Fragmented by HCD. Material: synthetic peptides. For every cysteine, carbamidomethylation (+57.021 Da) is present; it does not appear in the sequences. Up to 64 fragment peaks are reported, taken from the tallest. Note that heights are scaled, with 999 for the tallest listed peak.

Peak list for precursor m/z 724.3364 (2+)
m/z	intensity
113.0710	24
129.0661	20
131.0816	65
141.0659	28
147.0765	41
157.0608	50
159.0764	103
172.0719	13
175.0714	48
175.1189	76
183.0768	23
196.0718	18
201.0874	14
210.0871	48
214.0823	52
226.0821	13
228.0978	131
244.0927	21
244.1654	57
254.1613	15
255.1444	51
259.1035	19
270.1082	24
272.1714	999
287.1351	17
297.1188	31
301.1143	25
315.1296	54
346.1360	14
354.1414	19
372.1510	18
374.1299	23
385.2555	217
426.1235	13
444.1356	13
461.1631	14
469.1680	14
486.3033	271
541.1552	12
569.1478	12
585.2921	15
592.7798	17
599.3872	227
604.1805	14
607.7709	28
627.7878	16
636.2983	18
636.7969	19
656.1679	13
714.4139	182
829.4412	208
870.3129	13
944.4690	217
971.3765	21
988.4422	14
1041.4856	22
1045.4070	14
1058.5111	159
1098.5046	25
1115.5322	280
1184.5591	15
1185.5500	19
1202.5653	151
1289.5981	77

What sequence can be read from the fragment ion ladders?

The precursor has m/z 724.3364 and charge 2+, which gives a neutral mass of 1446.658 Da.

y series, read from the C-terminus, beginning at water plus a proton (19.018):
y1 175.1189: +156.1011 = R
y2 272.1714: +97.0525 = P
y3 385.2555: +113.0841 = L/I
y4 486.3033: +101.0478 = T
y5 599.3872: +113.0839 = L/I
y6 714.4139: +115.0267 = D
y7 829.4412: +115.0273 = D
y8 944.4690: +115.0278 = D
y9 1058.5111: +114.0421 = N
y10 1115.5322: +57.0211 = G
y11 1202.5653: +87.0331 = S
y12 1289.5981: +87.0328 = S
Last y -> MH+ (whole peptide): 158.07 = possibly A + S, or G + T

Reading, N- to C-terminus: [158.07 Da]SSGNDDDLTLPR (unresolved stretches are given as masses). Any L could be I.

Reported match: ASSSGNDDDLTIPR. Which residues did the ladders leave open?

158.07 Da is AS, whose residues add up to 158.069.
The peptide's calculated mass is 1446.659 Da.

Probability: 99%
Explained peaks:
m/z 131.0816: a2
m/z 141.0659: b2-H2O
m/z 147.0765: internal-SS-CO
m/z 157.0608: internal-SS-H2O
m/z 159.0764: b2
m/z 172.0719: internal-GN
m/z 175.0714: internal-SS
m/z 175.1189: y1
m/z 228.0978: b3-H2O
m/z 254.1613: y2-H2O
m/z 255.1444: y2-NH3
m/z 259.1035: internal-SGN
m/z 272.1714: y2
m/z 315.1296: b4-H2O
m/z 346.1360: internal-SSGN
m/z 372.1510: b5-H2O
m/z 374.1299: internal-SGND
m/z 385.2555: y3
m/z 486.3033: y4
m/z 592.7798: y11-H2O²⁺
m/z 599.3872: y5
m/z 636.2983: y12-H2O²⁺
m/z 636.7969: y12-H2O²⁺ M+1
m/z 714.4139: y6
m/z 829.4412: y7
m/z 944.4690: y8
m/z 1041.4856: y9-NH3
m/z 1045.4070: b11-H2O
m/z 1058.5111: y9
m/z 1098.5046: y10-NH3
m/z 1115.5322: y10
m/z 1184.5591: y11-H2O
m/z 1202.5653: y11
m/z 1289.5981: y12